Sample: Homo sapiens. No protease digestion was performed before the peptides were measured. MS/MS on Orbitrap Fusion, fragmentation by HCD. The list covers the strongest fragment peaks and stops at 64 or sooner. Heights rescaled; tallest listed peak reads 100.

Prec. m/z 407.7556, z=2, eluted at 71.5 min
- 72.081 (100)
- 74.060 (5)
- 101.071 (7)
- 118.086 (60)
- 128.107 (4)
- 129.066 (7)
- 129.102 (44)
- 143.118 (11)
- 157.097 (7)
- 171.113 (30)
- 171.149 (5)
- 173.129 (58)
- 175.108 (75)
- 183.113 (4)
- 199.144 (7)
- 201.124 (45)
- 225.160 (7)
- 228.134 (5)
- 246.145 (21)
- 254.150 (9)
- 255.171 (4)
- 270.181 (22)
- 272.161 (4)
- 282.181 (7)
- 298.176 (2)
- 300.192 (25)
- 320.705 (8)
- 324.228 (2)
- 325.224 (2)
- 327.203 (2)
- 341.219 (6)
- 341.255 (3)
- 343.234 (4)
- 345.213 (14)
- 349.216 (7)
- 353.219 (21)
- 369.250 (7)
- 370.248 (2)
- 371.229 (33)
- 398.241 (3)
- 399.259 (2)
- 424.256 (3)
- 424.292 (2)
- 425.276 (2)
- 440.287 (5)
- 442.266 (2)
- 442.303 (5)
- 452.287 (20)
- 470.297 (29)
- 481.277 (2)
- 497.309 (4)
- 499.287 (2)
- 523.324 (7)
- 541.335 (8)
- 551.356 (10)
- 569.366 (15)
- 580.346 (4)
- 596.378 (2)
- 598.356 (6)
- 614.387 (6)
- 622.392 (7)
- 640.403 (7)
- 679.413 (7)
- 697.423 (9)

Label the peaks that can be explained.
118.09: y1 +V | 175.11: y2 +G | 246.15: y3 +A | 345.21: y4 +V | 614.39: y7 +VAV | 201.12: b2 +TV | 300.19: b3 +V | 371.23: b4 +A | 470.30: b5 +V | 569.37: b6 +V | 640.40: b7 +A | 697.42: b8 +G | 157.10: y2-H2O | 228.13: y3-H2O | 327.20: y4-H2O | 183.11: b2-H2O | 282.18: b3-H2O | 353.22: b4-H2O | 452.29: b5-H2O | 551.36: b6-H2O | 622.39: b7-H2O | 679.41: b8-H2O | 74.06: a1 | 173.13: a2 | 343.23: a4 | 442.30: a5 | 101.07: int. AG-CO | 129.07: int. AG | 143.12: int. VA-CO | 171.11: int. VA | 171.15: int. VV-CO | 199.14: int. VV | 270.18: int. VVA | 341.22: int. AVVA | 369.25: int. VVAV | 72.08: Imm-V

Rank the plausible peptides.
TVVAVVAGV, 99%

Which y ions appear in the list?
y1, y2, y3, y4 and y7.

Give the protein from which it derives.
Neutral amino acid transporter B(0) (SLC1A5, Q15758), residues 58 to 66.

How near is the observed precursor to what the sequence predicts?
Calculation gives m/z 407.7553, hence an error of +0.8 ppm.